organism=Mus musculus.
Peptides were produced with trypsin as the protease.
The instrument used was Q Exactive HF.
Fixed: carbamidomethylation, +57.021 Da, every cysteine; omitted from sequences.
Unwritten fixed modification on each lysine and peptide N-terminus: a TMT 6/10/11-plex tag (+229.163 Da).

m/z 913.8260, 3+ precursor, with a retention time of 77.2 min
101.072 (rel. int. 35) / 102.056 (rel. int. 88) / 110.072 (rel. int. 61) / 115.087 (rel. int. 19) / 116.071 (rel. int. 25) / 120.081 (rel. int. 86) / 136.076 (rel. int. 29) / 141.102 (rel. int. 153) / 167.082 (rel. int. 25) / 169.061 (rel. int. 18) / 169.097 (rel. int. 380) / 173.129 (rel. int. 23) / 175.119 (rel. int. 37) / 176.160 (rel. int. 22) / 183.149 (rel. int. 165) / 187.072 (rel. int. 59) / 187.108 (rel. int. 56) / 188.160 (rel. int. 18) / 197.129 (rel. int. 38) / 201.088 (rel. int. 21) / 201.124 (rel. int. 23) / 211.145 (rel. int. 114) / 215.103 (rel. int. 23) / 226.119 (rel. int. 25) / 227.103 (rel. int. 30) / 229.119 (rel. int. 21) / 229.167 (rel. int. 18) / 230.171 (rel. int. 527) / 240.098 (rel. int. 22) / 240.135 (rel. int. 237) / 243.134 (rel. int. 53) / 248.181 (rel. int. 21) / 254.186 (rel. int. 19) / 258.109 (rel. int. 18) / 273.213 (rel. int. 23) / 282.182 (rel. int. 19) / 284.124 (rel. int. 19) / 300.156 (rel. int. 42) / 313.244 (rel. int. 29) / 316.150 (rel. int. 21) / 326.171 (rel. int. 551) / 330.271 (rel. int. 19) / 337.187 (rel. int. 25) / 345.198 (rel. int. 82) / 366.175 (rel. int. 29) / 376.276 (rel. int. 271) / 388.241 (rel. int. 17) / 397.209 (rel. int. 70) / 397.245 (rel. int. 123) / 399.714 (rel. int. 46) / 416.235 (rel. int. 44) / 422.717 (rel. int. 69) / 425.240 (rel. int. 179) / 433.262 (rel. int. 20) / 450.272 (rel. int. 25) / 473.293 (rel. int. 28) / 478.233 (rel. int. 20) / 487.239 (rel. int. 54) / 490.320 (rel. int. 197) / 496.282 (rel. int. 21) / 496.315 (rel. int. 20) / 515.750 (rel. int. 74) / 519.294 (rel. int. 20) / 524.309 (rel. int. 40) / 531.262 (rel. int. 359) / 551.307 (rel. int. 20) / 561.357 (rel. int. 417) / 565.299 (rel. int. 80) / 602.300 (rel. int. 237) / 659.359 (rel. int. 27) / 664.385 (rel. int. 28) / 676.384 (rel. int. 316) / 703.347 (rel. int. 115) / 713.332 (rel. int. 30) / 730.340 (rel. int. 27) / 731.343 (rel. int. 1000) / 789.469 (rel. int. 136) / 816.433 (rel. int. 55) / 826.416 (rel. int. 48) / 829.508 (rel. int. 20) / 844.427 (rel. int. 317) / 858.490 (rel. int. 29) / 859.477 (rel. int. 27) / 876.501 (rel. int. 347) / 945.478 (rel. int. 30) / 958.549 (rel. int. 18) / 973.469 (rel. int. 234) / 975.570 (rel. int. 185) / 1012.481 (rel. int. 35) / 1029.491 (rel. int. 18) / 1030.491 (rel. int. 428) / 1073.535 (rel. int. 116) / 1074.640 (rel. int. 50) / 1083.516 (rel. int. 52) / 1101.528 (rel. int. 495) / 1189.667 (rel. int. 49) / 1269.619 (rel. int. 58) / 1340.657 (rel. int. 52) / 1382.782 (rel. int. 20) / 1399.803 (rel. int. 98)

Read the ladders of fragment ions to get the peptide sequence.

The 3+ precursor at m/z 913.8260 corresponds to a neutral mass of 2738.456 Da.

y series, C-terminal end first, starting from the mass of water plus a proton (19.018):
y1 376.276: +357.258 = K(+229.16)
y2 490.320: +114.044 = N
y3 561.357: +71.037 = A
y4 676.384: +115.027 = D
y5 789.469: +113.085 = L/I
y6 876.501: +87.032 = S
y7 975.570: +99.069 = V
y8 1074.640: +99.070 = V
y9 1189.667: +115.027 = D
y11 1399.803: +210.136 = possibly L/I + P (order not shown)
MH+ exceeds the last y ion by 1339.66, corresponding to a stretch that the mass alone does not identify

b ions read from the N-terminal end; the starting point is a proton (1.007):
b1 345.198: +344.191 = D with the terminal +229.16
b2 416.235: +71.037 = A
b3 531.262: +115.027 = D
b4 602.300: +71.038 = A
b5 731.343: +129.043 = E
b6 844.427: +113.084 = L/I
b7 973.469: +129.042 = E
b8 1030.491: +57.022 = G
b9 1101.528: +71.037 = A
b11 1269.619: +168.091 = possibly A + P (order not shown)
b12 1340.657: +71.038 = A

Reading, N- to C-terminus: DADAELEGA(168.091 Da)A(210.136 Da)DVVSLDANK (unresolved stretches are given as masses). Leu and Ile weigh the same, so both are written L.

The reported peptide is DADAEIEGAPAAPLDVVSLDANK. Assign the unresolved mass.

PA weighs 168.090, for the gap of 168.091.
PL weighs 210.137, for the gap of 210.136.
Peptide mass: 2738.438 Da (calculated).

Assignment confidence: 0.99
Matched peaks: {"376.276": "y1", "490.320": "y2", "561.357": "y3", "676.384": "y4", "789.469": "y5", "876.501": "y6", "975.570": "y7", "1074.640": "y8", "1189.667": "y9", "1399.803": "y11", "345.198": "b1", "416.235": "b2", "531.262": "b3", "602.300": "b4", "731.343": "b5", "844.427": "b6", "973.469": "b7", "1030.491": "b8", "1101.528": "b9", "1269.619": "b11", "1340.657": "b12", "473.293": "y2-NH3", "659.359": "y4-NH3", "858.490": "y6-H2O", "859.477": "y6-NH3", "958.549": "y7-NH3", "1382.782": "y11-NH3", "713.332": "b5-H2O", "826.416": "b6-H2O", "1012.481": "b8-H2O", "1083.516": "b9-H2O", "388.241": "a2", "703.347": "a5", "816.433": "a6", "945.478": "a7", "1073.535": "a9", "141.102": "AP-CO internal", "169.097": "AP internal", "173.129": "SL-CO internal", "183.149": "PL-CO internal", "187.072": "AD internal", "187.108": "VS internal", "201.088": "AE internal", "201.124": "SL internal", "211.145": "PL internal", "215.103": "DV internal", "226.119": "GAP internal", "229.119": "LD internal", "240.135": "APA internal", "243.134": "EI internal", "258.109": "ADA internal", "282.182": "APL internal", "300.156": "IEG internal", "316.150": "SLD internal", "326.171": "PLD internal", "337.187": "PAAP internal", "397.209": "APLD internal", "425.240": "PLDV internal", "450.272": "PAAPL internal", "524.309": "PLDVV internal", "565.299": "PAAPLD internal", "102.056": "imm E", "230.171": "intact tag"}